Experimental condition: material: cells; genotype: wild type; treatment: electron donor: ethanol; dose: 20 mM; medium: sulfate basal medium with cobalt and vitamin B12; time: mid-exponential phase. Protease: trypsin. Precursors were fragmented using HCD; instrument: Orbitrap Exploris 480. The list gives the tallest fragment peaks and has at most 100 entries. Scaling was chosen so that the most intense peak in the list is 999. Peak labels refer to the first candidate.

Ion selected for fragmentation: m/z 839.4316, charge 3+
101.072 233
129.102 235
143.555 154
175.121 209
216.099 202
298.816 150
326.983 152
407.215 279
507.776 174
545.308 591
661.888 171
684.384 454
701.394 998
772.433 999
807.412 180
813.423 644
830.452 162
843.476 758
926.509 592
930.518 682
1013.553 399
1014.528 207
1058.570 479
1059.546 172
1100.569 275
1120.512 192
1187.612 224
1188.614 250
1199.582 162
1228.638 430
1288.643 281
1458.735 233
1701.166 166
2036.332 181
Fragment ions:
175.121: y1 +R
545.308: y4 +ELQ
701.394: y6 +GV
772.433: y7 +A
843.476: y8 +A
930.518: y9 +S
1058.570: y10 +Q
1187.612: y11 +E
1288.643: y12 +T
684.384: b7
813.423: b8 +E
407.215: b8(2+)
926.509: b9 +L
1013.553: b10 +S
1100.569: b11 +S
1228.638: b12 +Q
1458.735: b14 +TE
216.099: int. SQ
101.072: Imm-Q
1188.614: y11 isotope
Candidates, best first:
1) RLSGAAQELSSQTEQSAAGVELQR (99%)
Modified residues: none
Calculated mass: 2515.2627 Da
Mass error: +4.1 ppm
Matched intensity: 79%
Cleavages seen: 14 of 23
Protein: Methyl-accepting chemotaxis protein (C3Y92_13485, A0A4P6HPY8)
Location: 385-408
Stretches of unproven order: R1-Q7, G19-V20, E21-Q23